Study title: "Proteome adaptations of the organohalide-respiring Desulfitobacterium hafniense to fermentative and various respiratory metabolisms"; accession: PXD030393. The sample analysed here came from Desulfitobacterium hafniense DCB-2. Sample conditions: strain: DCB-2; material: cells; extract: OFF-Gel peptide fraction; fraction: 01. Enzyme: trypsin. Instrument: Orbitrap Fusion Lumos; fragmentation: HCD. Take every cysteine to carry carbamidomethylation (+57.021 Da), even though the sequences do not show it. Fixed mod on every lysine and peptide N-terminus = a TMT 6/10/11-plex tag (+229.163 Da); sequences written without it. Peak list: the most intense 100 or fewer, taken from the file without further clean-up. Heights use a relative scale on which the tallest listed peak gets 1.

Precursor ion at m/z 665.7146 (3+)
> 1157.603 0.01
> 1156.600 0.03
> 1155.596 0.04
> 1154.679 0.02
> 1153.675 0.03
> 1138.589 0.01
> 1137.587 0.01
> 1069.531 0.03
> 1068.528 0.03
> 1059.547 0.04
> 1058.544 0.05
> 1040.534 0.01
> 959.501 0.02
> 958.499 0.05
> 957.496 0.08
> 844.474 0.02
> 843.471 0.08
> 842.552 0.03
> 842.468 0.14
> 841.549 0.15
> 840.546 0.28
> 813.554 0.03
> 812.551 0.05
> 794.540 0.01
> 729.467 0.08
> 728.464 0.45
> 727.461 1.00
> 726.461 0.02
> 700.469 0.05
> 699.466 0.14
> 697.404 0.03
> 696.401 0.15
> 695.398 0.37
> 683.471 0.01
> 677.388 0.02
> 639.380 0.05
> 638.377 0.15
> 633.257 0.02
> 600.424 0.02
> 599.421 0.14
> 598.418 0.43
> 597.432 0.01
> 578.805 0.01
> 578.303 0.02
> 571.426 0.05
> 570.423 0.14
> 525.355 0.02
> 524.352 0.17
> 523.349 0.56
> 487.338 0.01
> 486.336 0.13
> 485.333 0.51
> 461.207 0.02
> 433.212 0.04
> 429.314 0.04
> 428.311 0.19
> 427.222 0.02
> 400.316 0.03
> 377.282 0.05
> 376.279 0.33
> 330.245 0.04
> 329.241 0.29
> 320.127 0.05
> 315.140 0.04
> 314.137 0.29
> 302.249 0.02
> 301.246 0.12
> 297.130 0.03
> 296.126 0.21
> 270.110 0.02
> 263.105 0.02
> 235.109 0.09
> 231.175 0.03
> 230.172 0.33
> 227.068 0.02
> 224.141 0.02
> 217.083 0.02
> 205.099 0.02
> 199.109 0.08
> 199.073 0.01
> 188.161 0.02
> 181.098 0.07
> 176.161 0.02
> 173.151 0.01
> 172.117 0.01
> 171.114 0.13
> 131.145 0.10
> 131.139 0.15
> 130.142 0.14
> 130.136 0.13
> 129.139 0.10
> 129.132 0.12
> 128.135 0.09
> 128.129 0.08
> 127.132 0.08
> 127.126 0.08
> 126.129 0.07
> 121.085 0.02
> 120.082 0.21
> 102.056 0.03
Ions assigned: 376.279 [y1 +K] | 523.349 [y2 +F] | 638.377 [y3 +D] | 695.398 [y4 +G] | 842.468 [y5 +F] | 957.496 [y6 +D] | 1058.544 [y7 +T] | 1155.596 [y8 +P] | 578.303 [y8++] | 329.241 [b1 +V] | 428.311 [b2 +V] | 485.333 [b3 +G] | 598.418 [b4 +I] | 727.461 [b5 +E] | 840.546 [b6 +L] | 1153.675 [b9 +PTD] | 677.388 [y4-H2O] | 1040.534 [y7-H2O] | 1137.587 [y8-H2O] | 301.246 [a1] | 400.316 [a2] | 570.423 [a4] | 699.466 [a5] | 812.551 [a6] | 171.114 [int GI] | 181.098 [int PT-H2O] | 199.073 [int TD-H2O] | 199.109 [int PT] | 205.099 [int FG] | 217.083 [int TD] | 235.109 [int DF-CO] | 263.105 [int DF] | 296.126 [int PTD-H2O] | 314.137 [int PTD] | 320.127 [int DFG] | 427.222 [int LPTD] | 461.207 [int PTDF] | 633.257 [int PTDFGD] | 102.056 [imm E] | 120.082 [imm F] | 230.172 [whole tag] | 126.129 [tag reporter] | 127.126 [tag reporter] | 127.132 [tag reporter] | 128.129 [tag reporter] | 128.135 [tag reporter] | 129.132 [tag reporter] | 129.139 [tag reporter] | 130.136 [tag reporter] | 130.142 [tag reporter] | 131.139 [tag reporter] | 131.145 [tag reporter] | 121.085 [imm F iso1] | 172.117 [int GI iso1] | 231.175 [whole tag iso1] | 297.130 [int PTD-H2O iso1] | 302.249 [a1 iso1] | 315.140 [int PTD iso1] | 330.245 [b1 iso1] | 377.282 [y1 iso1] | 429.314 [b2 iso1] | 486.336 [b3 iso1] | 487.338 [b3 iso2] | 524.352 [y2 iso1] | 525.355 [y2 iso2] | 571.426 [a4 iso1] | 578.805 [y8++ iso1] | 599.421 [b4 iso1] | 600.424 [b4 iso2] | 639.380 [y3 iso1] | 696.401 [y4 iso1] | 697.404 [y4 iso2] | 700.469 [a5 iso1] | 728.464 [b5 iso1] | 729.467 [b5 iso2] | 813.554 [a6 iso1] | 841.549 [b6 iso1] | 842.552 [b6 iso2] | 843.471 [y5 iso1] | 844.474 [y5 iso2] | 958.499 [y6 iso1] | 959.501 [y6 iso2] | 1059.547 [y7 iso1] | 1138.589 [y8-H2O iso1] | 1154.679 [b9 iso1] | 1156.600 [y8 iso1] | 1157.603 [y8 iso2]
Shortlist:
#1 VVGIELPTDFGDFK (0.99)
Formula: C88[13C]8H149N17[15N]2O26 | Calculated monoisotopic mass: 1994.1130 Da | Explained intensity: 97% | Bonds covered: 13 of 13 | Neutral mass: 1994.122 Da